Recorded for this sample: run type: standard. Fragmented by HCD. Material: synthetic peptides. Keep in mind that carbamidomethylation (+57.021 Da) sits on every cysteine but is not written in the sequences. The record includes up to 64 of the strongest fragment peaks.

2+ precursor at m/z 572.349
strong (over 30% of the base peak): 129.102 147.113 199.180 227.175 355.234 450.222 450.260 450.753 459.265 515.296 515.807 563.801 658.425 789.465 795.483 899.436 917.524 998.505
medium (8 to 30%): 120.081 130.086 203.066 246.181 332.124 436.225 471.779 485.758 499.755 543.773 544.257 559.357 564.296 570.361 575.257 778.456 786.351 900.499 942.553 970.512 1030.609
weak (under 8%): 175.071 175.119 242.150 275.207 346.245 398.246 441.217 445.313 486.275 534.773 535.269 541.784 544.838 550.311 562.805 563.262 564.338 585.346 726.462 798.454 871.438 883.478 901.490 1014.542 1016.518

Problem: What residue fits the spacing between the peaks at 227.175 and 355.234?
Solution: gap=128.059; residue=glutamine (Q); residue mass=128.059

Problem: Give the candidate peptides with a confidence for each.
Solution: ILQMVNVAKK
Probability correct: 0.99

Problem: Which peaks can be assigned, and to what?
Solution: [(129.10, "y1-H2O"), (130.09, "y1-NH3"), (147.11, "y1"), (199.18, "a2"), (227.18, "b2"), (242.15, "internal LQ"), (275.21, "y2"), (346.25, "y3"), (355.23, "b3"), (445.31, "y4"), (450.75, "y8-NH3++"), (459.27, "y8++"), (486.28, "b4"), (515.81, "y9++"), (559.36, "y5"), (585.35, "b5"), (658.43, "y6"), (789.47, "y7"), (798.45, "b7"), (900.50, "y8-NH3"), (917.52, "y8"), (1030.61, "y9")]

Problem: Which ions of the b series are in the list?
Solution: b2, b3, b4, b5 and b7.

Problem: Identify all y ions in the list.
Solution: y1, y2, y3, y4, y5, y6, y7, y8 and y9.

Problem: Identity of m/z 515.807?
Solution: That peak, m/z 515.807, is y9++: the last 9 residues (LQMVNVAKK), charge 2+.